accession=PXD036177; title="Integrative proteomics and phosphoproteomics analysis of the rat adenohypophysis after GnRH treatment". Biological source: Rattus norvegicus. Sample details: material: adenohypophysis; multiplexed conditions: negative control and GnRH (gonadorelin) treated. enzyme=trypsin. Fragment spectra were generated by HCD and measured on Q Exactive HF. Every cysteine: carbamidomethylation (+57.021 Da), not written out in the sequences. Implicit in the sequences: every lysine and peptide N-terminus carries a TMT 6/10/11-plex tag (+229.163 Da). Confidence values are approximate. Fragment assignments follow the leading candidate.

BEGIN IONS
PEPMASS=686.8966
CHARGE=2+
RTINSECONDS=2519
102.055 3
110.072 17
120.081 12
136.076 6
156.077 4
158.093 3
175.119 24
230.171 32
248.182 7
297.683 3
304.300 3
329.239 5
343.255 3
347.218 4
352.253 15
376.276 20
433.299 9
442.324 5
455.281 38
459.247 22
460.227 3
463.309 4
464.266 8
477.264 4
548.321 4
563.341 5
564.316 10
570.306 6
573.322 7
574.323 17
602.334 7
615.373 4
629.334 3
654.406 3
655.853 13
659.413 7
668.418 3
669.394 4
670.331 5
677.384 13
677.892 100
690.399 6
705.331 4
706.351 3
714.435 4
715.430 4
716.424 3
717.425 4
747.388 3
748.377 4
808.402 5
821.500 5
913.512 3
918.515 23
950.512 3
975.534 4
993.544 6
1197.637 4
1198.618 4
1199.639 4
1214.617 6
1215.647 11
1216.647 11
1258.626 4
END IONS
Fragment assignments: 677.892 = parent-H2O++, 455.281 = b(2), 230.171 = whole tag, 918.515 = y(6), 376.276 = y(1), 433.299 = y(2), 690.399 = y(4), 570.306 = b(3), 102.055 = immonium E
Sequence: QPDIEQGK [90%]
Chemical formula: C54[13C]8H103N13[15N]2O19
Calculated monoisotopic mass: 1371.7764 Da
Precursor mass error: +1.7 ppm
Explained intensity: 40%
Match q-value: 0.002
Observed mass: 1371.779 Da
Cleavage: one end was not made by the enzyme
Residues the ladder does not order: Q1-P2, E5-Q6